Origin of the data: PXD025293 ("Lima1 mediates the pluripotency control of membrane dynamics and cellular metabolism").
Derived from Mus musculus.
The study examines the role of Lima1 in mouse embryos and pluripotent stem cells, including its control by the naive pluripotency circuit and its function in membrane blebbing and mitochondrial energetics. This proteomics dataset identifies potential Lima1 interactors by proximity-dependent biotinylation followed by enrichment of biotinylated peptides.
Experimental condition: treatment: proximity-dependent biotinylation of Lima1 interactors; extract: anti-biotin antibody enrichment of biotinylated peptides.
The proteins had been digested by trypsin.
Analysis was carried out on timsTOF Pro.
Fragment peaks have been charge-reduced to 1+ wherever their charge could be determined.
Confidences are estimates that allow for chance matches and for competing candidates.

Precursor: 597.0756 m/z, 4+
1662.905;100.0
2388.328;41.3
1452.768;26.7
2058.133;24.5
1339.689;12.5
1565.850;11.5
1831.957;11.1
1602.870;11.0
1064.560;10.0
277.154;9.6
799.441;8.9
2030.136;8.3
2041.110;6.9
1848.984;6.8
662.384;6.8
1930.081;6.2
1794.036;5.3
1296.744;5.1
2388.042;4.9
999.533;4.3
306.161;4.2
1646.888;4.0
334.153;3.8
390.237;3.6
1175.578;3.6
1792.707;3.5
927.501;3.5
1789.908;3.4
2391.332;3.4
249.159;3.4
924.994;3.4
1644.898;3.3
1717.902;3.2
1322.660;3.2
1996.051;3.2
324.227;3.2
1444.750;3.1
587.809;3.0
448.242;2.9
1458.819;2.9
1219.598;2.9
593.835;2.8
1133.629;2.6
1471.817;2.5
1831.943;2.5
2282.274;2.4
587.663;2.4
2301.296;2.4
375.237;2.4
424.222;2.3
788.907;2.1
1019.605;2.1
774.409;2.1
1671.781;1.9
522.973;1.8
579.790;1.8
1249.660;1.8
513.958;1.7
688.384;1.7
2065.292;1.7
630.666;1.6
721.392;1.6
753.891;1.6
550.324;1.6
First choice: LYIFWPLLFQHQHSSIISR (0.99)
Formula: C116H169N29O26; Calculated mass: 2384.2794 Da; Matched intensity: 57%; Measured neutral mass: 2384.273 Da; Residues the ladder does not order: L1-Y2, F9-Q10, S14-I16, I17-R19
Marked peaks:
- 375.237: y3
- 662.384: y6
- 799.441: y7
- 927.501: y8
- 1064.560: y9
- 1339.689: y11
- 1452.768: y12
- 1565.850: y13
- 1662.905: y14
- 1848.984: y15
- 924.994: y15²⁺
- 1996.051: y16
- 277.154: b2
- 390.237: b3
- 1175.578: y10-NH3
- 587.809: y10-H2O²⁺
- 1322.660: y11-NH3
- 1644.898: y14-H2O
- 1831.957: y15-NH3
- 721.392: b11-NH3²⁺
- 249.159: a2
- 306.161: int(FW-CO)
- 324.227: int(PLL)
- 334.153: int(FW)
- 424.222: int(YIF)